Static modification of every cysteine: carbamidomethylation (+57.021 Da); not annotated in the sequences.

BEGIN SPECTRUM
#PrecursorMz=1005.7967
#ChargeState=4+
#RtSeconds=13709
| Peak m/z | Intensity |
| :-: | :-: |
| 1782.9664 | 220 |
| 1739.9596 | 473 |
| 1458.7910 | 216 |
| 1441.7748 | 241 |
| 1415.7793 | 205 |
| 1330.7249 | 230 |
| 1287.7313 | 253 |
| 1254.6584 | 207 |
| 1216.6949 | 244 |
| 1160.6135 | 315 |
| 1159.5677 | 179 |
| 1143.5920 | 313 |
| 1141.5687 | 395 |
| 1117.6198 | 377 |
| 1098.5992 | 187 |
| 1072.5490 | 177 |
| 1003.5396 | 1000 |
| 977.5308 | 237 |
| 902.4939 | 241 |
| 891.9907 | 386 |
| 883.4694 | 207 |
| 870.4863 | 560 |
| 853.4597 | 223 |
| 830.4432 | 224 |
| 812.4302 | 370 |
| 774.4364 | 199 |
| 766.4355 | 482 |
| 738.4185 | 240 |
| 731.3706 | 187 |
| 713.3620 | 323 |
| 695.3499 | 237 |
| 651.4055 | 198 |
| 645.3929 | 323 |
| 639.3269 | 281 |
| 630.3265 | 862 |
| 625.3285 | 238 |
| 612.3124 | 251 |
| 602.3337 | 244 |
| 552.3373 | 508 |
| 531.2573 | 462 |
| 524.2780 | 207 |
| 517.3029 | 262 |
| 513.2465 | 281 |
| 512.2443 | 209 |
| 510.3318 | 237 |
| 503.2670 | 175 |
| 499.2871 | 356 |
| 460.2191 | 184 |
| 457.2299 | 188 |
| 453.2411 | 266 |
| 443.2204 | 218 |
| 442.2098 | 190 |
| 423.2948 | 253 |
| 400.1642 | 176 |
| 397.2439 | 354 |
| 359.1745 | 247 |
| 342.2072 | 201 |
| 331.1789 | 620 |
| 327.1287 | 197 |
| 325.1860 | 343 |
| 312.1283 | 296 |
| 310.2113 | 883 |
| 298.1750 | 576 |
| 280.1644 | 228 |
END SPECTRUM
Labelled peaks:
y4	517.3029
y5 +K	645.3929
y6 +E	774.4364
y7 +Q	902.4939
y8 +T	1003.5396
y9 +R[Deamidated]	1160.6135
y11 +AV	1330.7249
y12 +Q	1458.7910
y15 +PNI	1782.9664
y15^2	891.9907
b4	359.1745
b5 +T	460.2191
b6 +A	531.2573
b7 +V	630.3265
b8 +T	731.3706
b9 +V	830.4432
b11 +NQ	1072.5490
b12 +S	1159.5677
y4-H2O	499.2871
y9-NH3	1143.5920
y12-NH3	1441.7748
y15-NH3^2	883.4694
b5-H2O	442.2098
b6-H2O	513.2465
b7-H2O	612.3124
b8-H2O	713.3620
b9-H2O	812.4302
b12-H2O	1141.5687
b13-H2O	1254.6584
a4	331.1789
a6	503.2670
a7	602.3337
int LSP-H2O	280.1644
int LSP	298.1750
int PLV	310.2113
int PNI	325.1860
int DPN	327.1287
int SPLV	397.2439
int PLVL	423.2948
int LEVD	457.2299
int PNIQA	524.2780
int PLVLE	552.3373
int PLVLEV	651.4055
Proposed peptides: {"MGGITAVTVNQSLLSPLVLEVDPNIQAVR[Deamidated]TQEKEQIK": "moderate", "MGGITAVTVNQSLLSPLVLEVDPNIQ[Deamidated]AVRTQEKEQIK": "very low", "MGGITAVTVNQSLLSPLVLEVDPNIQAVRTQ[Deamidated]EKEQIK": "very low"}
Same sequence; the site is what is uncertain.
Protein's organism: Homo sapiens
Observed mass: 4019.158 Da

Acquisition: Biological source: Homo sapiens. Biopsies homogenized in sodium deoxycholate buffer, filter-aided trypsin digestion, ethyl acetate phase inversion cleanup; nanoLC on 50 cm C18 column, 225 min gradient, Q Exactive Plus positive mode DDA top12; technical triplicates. Recorded for this sample: material: colon mucosa biopsy; clinical group: rheumatoid arthritis, gastrointestinal healthy; method: label-free LC-MS/MS, Q Exactive Plus, positive DDA. Fragmentation: HCD.